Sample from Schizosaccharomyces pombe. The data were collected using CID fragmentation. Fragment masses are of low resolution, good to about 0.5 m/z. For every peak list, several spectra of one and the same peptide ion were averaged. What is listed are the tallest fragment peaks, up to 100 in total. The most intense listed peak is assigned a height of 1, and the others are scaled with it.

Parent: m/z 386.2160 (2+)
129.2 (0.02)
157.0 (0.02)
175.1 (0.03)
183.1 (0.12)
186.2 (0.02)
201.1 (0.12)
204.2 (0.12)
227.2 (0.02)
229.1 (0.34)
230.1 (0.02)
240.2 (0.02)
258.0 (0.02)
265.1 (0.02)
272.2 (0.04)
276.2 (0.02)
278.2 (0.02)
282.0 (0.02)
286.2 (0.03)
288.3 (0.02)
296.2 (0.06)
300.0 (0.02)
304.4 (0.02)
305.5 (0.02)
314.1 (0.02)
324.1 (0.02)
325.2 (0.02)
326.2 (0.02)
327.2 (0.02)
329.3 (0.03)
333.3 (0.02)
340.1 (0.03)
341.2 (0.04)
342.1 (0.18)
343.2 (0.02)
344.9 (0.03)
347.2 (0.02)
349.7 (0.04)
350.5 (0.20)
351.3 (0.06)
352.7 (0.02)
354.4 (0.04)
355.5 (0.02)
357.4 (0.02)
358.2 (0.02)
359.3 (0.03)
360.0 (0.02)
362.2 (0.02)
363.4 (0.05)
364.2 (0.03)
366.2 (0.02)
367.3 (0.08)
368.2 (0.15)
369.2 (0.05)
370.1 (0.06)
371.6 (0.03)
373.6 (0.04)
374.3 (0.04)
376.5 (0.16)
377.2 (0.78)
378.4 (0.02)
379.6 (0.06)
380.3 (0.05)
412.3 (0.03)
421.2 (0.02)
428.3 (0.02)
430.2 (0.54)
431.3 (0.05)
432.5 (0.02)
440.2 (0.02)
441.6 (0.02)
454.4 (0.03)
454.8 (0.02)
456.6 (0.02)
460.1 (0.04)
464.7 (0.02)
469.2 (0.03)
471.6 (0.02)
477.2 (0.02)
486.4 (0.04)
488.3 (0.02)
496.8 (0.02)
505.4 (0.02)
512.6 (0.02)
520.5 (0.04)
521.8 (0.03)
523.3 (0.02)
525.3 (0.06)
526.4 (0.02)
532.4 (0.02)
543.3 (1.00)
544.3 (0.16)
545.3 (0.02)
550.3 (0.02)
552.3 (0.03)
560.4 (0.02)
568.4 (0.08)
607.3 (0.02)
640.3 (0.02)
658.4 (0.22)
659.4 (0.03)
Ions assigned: y(2) at 204.2, y(3) at 333.3, y(4) at 430.2, y(5) at 543.3, y(6) at 658.4, b(2) at 229.1, b(3) at 342.1, b(5) at 568.4, y(5)-H2O at 525.3, y(6)-H2O at 640.3, b(6)-H2O at 607.3, a(2) at 201.1, a(3) at 314.1, p-H2O^2 at 377.2, y(4) M+1 at 431.3, y(5)-H2O M+1 at 526.4, y(5) M+1 at 544.3, y(6) M+1 at 659.4
Suggested sequence: LDLPEGK
Chance of being right: 98%
Calculated mass: 770.4174 Da | Explained intensity: 58% | Protein: Probable importin subunit beta-4 (kap123, O60100) | Protein's organism: Schizosaccharomyces pombe